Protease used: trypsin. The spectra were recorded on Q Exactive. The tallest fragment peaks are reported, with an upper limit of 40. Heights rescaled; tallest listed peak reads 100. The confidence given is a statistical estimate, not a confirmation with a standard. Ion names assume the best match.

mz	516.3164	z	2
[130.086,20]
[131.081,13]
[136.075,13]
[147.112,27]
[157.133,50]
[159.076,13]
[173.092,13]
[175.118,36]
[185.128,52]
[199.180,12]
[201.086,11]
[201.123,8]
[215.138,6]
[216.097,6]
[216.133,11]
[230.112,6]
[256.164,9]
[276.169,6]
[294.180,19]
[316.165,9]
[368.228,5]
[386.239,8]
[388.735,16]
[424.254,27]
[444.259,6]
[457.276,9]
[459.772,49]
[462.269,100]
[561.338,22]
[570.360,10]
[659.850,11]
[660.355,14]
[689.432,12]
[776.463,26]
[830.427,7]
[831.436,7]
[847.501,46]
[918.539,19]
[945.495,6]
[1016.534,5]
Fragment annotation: 130.086 is y1-NH3; 131.081 is internal AS-CO; 147.112 is y1; 157.133 is a2; 159.076 is internal AS; 185.128 is b2; 216.133 is internal SK; 230.112 is internal AAS; 256.164 is b3; 276.169 is y2-H2O; 294.180 is y2; 316.165 is internal PAF; 386.239 is internal ASKV; 388.735 is y7^2; 424.254 is y8^2; 444.259 is y4-H2O; 459.772 is y9^2; 462.269 is y4; 561.338 is y5; 570.360 is b6; 689.432 is y6; 776.463 is y7; 847.501 is y8; 918.539 is y9
Match: IAASKVPAFK (0.99)
Modified residues: none
Chemical formula: C49H82N12O12
Calculated mass: 1030.6175 Da
Explained intensity: 77%
Backbone bonds with an ion: 8 of 9